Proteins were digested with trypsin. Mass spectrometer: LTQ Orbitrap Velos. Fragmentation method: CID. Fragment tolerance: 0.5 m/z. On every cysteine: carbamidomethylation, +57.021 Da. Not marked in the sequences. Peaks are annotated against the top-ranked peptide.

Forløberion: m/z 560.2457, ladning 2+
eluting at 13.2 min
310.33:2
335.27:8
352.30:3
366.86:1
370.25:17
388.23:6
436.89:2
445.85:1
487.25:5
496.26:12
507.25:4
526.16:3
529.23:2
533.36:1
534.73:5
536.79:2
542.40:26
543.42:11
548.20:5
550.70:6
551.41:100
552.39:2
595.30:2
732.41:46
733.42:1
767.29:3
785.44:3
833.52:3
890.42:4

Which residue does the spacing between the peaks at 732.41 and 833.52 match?
The gap equals 101.11 and corresponds to threonine (T), which has a residue mass of 101.05.

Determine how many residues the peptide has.
Its length is 11 residues.

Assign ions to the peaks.
| m/z | ion |
|---|---|
| 335.27 | y2+ +CR |
| 507.25 | y4+ +GD |
| 732.41 | y6+ +PQ |
| 833.52 | y7+ +T |
| 890.42 | y8+ +G |
| 496.26 | y9++ +T |
| 388.23 | b5+ |
| 785.44 | b9+ |
| 487.25 | y9-H2O++ |
| 370.25 | b5-H2O+ |
| 595.30 | b7-H2O+ |
| 767.29 | b9-H2O+ |
| 551.41 | precursor-H2O++ |
| 733.42 | y6+ 13C |

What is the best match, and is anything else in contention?
GATGTPQGDCR (0.99)